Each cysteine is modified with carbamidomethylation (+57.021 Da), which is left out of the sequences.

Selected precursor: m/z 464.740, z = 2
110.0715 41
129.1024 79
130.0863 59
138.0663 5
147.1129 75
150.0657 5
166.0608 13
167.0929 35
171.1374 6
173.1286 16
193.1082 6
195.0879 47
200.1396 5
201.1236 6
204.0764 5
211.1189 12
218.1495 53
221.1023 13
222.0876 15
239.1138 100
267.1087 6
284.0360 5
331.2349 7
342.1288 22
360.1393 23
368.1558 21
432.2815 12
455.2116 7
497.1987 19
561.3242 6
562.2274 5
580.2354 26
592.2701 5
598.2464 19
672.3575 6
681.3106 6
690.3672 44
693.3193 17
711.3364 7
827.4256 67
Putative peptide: THEETIAK - 99%
Modifications: none; Monoisotopic mass: 927.4662 Da; Matched intensity: 80%; Protein match: Clathrin light chain (LOC118263369, A0A9R0CW50); Position in protein: 126-133; Protein's organism: Spodoptera frugiperda; Precursor neutral mass: 927.465 Da; Order taken from the database: none
Fragment annotation:
m/z 110.0715: imm H
m/z 129.1024: y1-18
m/z 130.0863: y1-17
m/z 147.1129: y1
m/z 200.1396: y2-18
m/z 201.1236: y2-17
m/z 211.1189: a2
m/z 218.1495: y2
m/z 221.1023: b2-18
m/z 239.1138: b2
m/z 267.1087: internal HE
m/z 331.2349: y3
m/z 342.1288: internal EET-18
m/z 360.1393: internal EET
m/z 368.1558: b3
m/z 432.2815: y4
m/z 497.1987: b4
m/z 561.3242: y5
m/z 580.2354: b5-18
m/z 598.2464: b5
m/z 672.3575: y6-18
m/z 690.3672: y6
m/z 693.3193: b6-18
m/z 711.3364: b6
m/z 827.4256: y7

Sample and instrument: Organisms in this study: Spodoptera frugiperda and Trichoplusia ni. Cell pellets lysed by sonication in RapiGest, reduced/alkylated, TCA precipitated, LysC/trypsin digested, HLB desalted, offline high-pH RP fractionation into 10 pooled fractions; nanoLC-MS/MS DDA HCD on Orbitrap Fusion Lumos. Proteolysis was carried out with trypsin. Processing: isotope clusters collapsed and converted to charge 1; other peaks left as measured.